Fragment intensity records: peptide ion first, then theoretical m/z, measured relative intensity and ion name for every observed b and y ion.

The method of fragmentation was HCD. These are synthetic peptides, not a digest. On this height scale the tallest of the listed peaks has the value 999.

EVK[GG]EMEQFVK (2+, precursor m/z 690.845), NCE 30
147.11/390[y1+] 229.12/80[b2+] 246.18/210[y2+] 393.25/250[y3+] 471.26/220[b3+] 521.31/180[y4+]
576.79/799[y8++] 600.30/20[b4+] 626.32/110[y9++] 650.35/300[y5+] 781.39/619[y6+] 860.38/20[b6+]
910.43/999[y7+] 988.44/30[b7+] 1135.51/30[b8+] 1152.57/320[y8+]

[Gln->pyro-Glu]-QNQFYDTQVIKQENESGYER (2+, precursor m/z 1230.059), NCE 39
175.12/130[y1+] 226.08/190[b2+] 304.16/20[y2+] 354.14/999[b3+] 467.22/20[y3+] 501.21/340[b4+]
524.25/60[y4+] 611.28/160[y5+] 620.28/10[y10++] 664.27/70[b5+] 740.32/40[y6+] 779.30/10[b6+]
854.36/110[y7+] 880.35/40[b7+] 983.41/110[y8+] 1111.47/150[y9+] 1239.56/230[y10+] 1352.64/170[y11+]
1451.71/80[y12+] 1579.77/30[y13+] 1680.82/50[y14+] 1795.85/40[y15+] 1958.91/10[y16+]

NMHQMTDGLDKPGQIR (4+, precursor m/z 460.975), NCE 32
175.12/110[y1+] 256.11/20[b4++] 285.67/110[y5++] 288.20/30[y2+] 349.72/90[y6++] 383.15/70[b3+]
407.23/110[y7++] 416.26/10[y3+] 463.77/40[y8++] 473.28/90[y4+] 492.29/280[y9++] 511.21/140[b4+]
532.60/30[y14+++] 549.80/250[y10++] 570.34/999[y5+] 600.32/90[y11++] 642.25/40[b5+] 665.84/20[y12++]
698.43/110[y6+] 813.46/120[y7+] 983.56/10[y9+]

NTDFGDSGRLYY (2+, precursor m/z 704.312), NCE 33
182.08/160[y1+] 216.10/929[b2+] 331.12/270[b3+] 345.14/90[y2+] 475.70/10[b9++] 478.19/20[b4+]
671.35/180[y5+] 758.38/849[y6+] 873.41/290[y7+] 930.43/999[y8+] 950.40/70[b9+] 1063.48/60[b10+]
1077.50/609[y9+] 1192.53/450[y10+] 1226.54/10[b11+] 1293.57/10[y11+]

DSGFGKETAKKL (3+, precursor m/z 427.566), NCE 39
132.10/150[y1+] 203.07/380[b2+] 230.17/20[y4++] 260.09/50[b3+] 260.20/999[y2+] 280.69/50[y5++]
345.21/10[y6++] 388.29/240[y3+] 409.26/90[y7++] 437.77/360[y8++] 459.33/130[y4+] 511.31/110[y9++]
539.82/150[y10++] 560.38/170[y5+] 583.33/30[y11++] 689.42/190[y6+] 721.32/20[b7+] 817.51/20[y7+]
874.54/100[y8+]

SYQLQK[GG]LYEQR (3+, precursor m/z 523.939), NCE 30
175.12/80[y1+] 251.10/170[b2+] 298.15/30[y4++] 303.18/280[y2+] 354.69/10[y5++] 379.16/190[b3+]
431.72/20[b6++] 432.22/390[y3+] 475.76/130[y6++] 492.25/90[b4+] 539.79/80[y7++] 595.28/999[y4+]
620.30/60[b5+] 660.36/50[y9++] 708.37/470[y5+] 862.44/50[b6+] 950.51/190[y6+] 975.53/20[b7+]
1078.56/90[y7+]

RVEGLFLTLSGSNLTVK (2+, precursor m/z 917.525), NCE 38
147.11/999[y1+] 246.18/390[y2+] 347.23/280[y3+] 385.22/310[b3+] 442.24/40[b4+] 458.77/200[b8++]
460.31/60[y4+] 510.29/80[y10++] 555.32/330[b5+] 558.82/70[b10++] 702.39/599[b6+] 718.41/50[y7+]
744.41/50[b14++] 805.44/70[y8+] 815.48/679[b7+] 916.53/689[b8+] 1029.61/370[b9+] 1116.64/240[b10+]
1173.66/190[b11+] 1260.69/220[b12+] 1374.74/440[b13+] 1487.82/100[b14+] 1588.87/50[b15+]

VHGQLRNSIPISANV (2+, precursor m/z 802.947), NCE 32
118.09/10[y1+] 232.13/290[y2+] 237.13/539[b2+] 294.16/70[b3+] 303.17/30[y3+] 390.20/80[y4+]
403.23/10[b7++] 422.21/40[b4+] 446.74/200[b8++] 503.28/490[y5+] 535.30/30[b5+] 551.81/360[b10++]
600.34/410[y6+] 608.35/140[b11++] 651.87/90[b12++] 687.39/50[b13++] 691.40/30[b6+] 713.42/10[y7+]
744.41/30[b14++] 753.41/30[y14++] 805.44/30[b7+] 892.47/150[b8+] 1005.56/999[b9+] 1070.60/20[y10+]
1183.68/20[y11+] 1215.70/130[b11+] 1302.73/40[b12+] 1311.74/20[y12+] 1368.76/180[y13+] 1373.76/60[b13+]